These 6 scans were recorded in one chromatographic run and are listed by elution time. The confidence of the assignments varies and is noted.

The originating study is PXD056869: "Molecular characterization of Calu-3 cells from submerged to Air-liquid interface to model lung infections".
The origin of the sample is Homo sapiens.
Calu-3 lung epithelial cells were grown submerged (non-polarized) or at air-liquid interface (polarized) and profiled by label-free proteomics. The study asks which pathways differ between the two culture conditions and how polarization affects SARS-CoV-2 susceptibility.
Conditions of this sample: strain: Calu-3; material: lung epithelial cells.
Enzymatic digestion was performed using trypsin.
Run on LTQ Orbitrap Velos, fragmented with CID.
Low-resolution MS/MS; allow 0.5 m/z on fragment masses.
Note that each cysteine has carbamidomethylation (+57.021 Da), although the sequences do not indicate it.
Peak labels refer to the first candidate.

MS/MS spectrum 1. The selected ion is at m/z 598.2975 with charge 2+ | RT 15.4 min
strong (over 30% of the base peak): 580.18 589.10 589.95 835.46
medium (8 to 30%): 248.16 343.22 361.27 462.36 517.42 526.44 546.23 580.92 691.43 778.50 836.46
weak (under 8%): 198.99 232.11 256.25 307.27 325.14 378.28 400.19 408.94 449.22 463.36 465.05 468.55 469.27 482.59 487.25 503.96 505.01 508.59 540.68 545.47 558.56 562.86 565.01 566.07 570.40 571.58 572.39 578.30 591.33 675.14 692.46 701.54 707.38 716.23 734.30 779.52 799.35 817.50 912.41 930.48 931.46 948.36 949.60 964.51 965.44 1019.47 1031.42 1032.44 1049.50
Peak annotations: y2+ (248.16), y3+ (361.27), y4+ (462.36), y6+ (691.43), y7+ (778.50), y8+ (835.46), y9+ (964.51), y10++ (526.44), b3+ (232.11), b8+ (734.30), b10+ (948.36), b11+ (1049.50), y10-H2O++ (517.42), b5-H2O+ (400.19), b6-H2O+ (487.25), b8-H2O+ (716.23), b10-H2O+ (930.48), b11-H2O+ (1031.42), b11-NH3+ (1032.44), a7+ (578.30), y3-H2O+ or b4-H2O+ (343.22), prec-H2O++ (589.10), y4+ isotope (463.36), y6+ isotope (692.46), y7+ isotope (779.52), y8+ isotope (836.46), y9+ isotope (965.44)
Candidate peptides:
- SGSEGSTQTLTK [high]

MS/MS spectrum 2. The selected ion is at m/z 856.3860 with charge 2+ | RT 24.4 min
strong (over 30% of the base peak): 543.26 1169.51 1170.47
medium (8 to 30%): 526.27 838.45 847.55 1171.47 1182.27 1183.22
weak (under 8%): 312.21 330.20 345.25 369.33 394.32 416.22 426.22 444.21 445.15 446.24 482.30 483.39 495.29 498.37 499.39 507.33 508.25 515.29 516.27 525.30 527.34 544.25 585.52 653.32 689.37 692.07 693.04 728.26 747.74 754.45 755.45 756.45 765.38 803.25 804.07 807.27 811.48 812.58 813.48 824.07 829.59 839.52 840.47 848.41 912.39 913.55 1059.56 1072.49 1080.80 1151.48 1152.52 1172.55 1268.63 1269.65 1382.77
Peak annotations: y4+ (495.29), y6+ (653.32), y7+ (754.45), y9+ (912.39), y11+ (1169.51), y12+ (1268.63), y14++ (756.45), b3+ (330.20), b4+ (444.21), b5+ (543.26), y8-NH3+ (838.45), y11-H2O+ (1151.48), b3-H2O+ (312.21), b4-H2O+ (426.22), b5-H2O+ (525.30), b5-NH3+ (526.27), a4+ (416.22), a5+ (515.29), prec-H2O++ (847.55), b4+ isotope (445.15), b5-NH3+ isotope (527.34), b5+ isotope (544.25), y7+ isotope (755.45), y11+ isotope (1170.47), y12+ isotope (1269.65)
Candidate peptides:
- VTENVPCGTTGTTCSK [high]

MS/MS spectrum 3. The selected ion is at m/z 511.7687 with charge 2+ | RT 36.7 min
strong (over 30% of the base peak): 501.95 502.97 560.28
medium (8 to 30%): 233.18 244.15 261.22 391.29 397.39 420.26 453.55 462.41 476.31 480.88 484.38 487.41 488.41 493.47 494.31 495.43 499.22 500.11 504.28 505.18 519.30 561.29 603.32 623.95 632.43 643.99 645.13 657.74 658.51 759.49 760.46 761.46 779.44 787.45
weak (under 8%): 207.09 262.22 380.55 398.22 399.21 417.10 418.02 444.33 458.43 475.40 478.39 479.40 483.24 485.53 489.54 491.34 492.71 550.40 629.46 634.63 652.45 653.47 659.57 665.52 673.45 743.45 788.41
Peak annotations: y2+ (262.22), y4+ (420.26), y5+ (519.30), y6+ (632.43), y7+ (779.44), b2+ (244.15), b3+ (391.29), b4+ (504.28), b5+ (603.32), b7-H2O+ (743.45), a4+ (476.31)
Candidate peptides:
- DQFLVGTSR [high]

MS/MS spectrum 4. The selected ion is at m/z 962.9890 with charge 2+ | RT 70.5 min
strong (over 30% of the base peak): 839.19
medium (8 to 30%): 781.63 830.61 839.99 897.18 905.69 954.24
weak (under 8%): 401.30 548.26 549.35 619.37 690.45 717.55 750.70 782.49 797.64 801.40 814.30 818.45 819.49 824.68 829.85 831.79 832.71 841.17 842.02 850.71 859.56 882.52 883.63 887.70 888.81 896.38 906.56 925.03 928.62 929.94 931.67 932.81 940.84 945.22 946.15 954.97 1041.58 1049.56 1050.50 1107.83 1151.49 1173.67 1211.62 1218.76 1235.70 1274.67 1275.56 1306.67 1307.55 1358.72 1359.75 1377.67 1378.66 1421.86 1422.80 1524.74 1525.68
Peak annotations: y3+ (401.30), y4+ (548.26), y5+ (619.37), y6+ (690.45), y7+ (818.45), y8+ (931.67), y10+ (1173.67), y11+ (1274.67), y15++ (839.19), b11+ (1235.70), b12+ (1306.67), b13+ (1377.67), b14+ (1524.74), b16++ (905.69), y7-NH3+ (801.40), y9-H2O+ (1041.58), y14-H2O++ (781.63), prec-H2O++ (954.24), y4+ isotope (549.35), y7+ isotope (819.49), y8+ isotope (932.81), y11+ isotope (1275.56), b13+ isotope (1378.66), b14+ isotope (1525.68)
Candidate peptides:
- FTPGTFTNQIQAAFREP [high]

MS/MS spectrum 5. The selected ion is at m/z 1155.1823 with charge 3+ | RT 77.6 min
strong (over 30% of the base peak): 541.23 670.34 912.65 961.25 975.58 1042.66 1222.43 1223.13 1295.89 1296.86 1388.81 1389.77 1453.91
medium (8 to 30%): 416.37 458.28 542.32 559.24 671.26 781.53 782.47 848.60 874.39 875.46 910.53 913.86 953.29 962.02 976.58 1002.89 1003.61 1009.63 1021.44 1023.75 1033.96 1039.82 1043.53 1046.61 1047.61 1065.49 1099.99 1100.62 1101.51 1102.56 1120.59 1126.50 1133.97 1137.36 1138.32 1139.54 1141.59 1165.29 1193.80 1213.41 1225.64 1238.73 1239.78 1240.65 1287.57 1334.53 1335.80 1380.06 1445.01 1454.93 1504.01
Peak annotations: y3+ (416.37), y6+ (781.53), y7+ (910.53), y8+ (1009.63), y11+ (1238.73), y15++ (848.60), y16++ (912.65), y17++ (961.25), y18++ (1042.66), y19++ (1099.99), y21++ (1222.43), y22++ (1295.89), y23++ (1388.81), y25++ (1504.01), b3+ (458.28), b4+ (559.24), b6+ (874.39), b7+ (1021.44), b4-H2O+ (541.23), b5-H2O+ (670.34), b4-H2O+ isotope (542.32), b5-H2O+ isotope (671.26), y6+ isotope (782.47), b6+ isotope (875.46)
Candidate peptides:
- CQ[Ammonia-loss]WTEWFDEDYPKSEQLGGDVESYDKIR [medium]

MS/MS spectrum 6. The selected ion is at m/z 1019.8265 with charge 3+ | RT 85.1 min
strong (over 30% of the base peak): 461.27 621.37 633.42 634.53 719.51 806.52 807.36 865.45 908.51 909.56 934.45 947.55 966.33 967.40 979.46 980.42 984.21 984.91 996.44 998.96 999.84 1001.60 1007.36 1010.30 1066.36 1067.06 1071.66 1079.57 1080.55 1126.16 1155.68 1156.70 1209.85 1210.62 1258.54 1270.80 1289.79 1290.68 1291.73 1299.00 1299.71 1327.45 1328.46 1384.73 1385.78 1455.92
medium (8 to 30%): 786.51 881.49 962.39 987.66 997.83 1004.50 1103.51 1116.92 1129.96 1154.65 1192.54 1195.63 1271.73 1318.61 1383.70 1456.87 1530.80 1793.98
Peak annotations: y4+ (461.27), y5+ (621.37), y6+ (807.36), y7+ (908.51), y8+ (979.46), y9+ (1066.36), y16++ (934.45), b9+ (947.55), b13+ (1318.61), b15+ (1530.80), b17++ (865.45), b19++ (996.44), b24++ (1299.00), b25++ (1327.45), b27++ (1455.92), y10-H2O+ (1195.63), y8-NH3+ or y26+++ (962.39), y7+ isotope (909.56), y8+ isotope (980.42)
Candidate peptides:
- TAFQEALDAAGDKLVVVDFSATWCGPCK isolated at M+1 [very low]
- TAFQ[Deamidated]EALDAAGDKLVVVDFSATWCGPCK [very low]
The extra dalton could be deamidation or an isotope peak.